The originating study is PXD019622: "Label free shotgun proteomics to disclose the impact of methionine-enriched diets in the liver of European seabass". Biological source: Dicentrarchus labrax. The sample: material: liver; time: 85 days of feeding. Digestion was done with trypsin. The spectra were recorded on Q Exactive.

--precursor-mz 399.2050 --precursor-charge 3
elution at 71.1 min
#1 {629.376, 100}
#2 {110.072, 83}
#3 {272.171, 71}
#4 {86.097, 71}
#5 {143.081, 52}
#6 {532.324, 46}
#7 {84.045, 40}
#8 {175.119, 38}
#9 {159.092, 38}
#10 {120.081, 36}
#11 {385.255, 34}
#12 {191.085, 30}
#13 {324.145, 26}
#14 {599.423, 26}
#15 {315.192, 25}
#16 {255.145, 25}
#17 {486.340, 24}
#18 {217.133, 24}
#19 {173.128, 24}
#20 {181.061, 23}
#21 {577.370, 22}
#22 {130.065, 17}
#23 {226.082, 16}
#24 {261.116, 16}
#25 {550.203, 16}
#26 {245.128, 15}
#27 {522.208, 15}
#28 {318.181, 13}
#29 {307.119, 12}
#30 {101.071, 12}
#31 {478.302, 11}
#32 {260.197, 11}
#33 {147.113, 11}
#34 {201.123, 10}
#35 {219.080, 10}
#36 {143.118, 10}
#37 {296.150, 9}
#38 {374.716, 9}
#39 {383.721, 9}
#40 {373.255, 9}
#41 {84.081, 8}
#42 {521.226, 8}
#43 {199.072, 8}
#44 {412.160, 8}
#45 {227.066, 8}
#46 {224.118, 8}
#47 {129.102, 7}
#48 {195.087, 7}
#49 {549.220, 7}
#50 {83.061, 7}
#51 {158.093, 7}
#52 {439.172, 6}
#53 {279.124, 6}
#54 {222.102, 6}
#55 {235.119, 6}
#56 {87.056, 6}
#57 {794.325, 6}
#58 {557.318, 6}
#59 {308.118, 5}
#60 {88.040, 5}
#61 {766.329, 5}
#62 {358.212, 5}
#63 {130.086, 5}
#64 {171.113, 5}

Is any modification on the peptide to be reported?
No modification to report.

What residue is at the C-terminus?
Arginine [R].

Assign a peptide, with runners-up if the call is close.
QDWHPFLPR
Confidence: 99%

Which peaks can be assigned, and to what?
Q-NH3 immonium (84.045) | L/I immonium (86.097) | D immonium (88.040) | a1 (101.071) | H immonium (110.072) | F immonium (120.081) | y1-NH3 (158.093) | W immonium (159.092) | y1 (175.119) | int PF-CO (217.133) | b2-H2O (226.082) | b2-NH3 (227.066) | int HP (235.119) | int PF (245.128) | y2-NH3 (255.145) | y2 (272.171) | int WH-CO (296.150) | y5^2+ (315.192) | int WH (324.145) | int PFL (358.212) | y6^2+ (383.721) | y3 (385.255) | b3-H2O (412.160) | int DWH (439.172) | y4 (532.324) | b4-H2O (549.220) | b4-NH3 (550.203) | y5 (629.376) | b6-NH3 (794.325)

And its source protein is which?
Phospholipid scramblase (LOC127379498, A0A8P4JZE7), residues 209 to 217.

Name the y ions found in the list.
y1, y2, y3, y4, y5 and y6.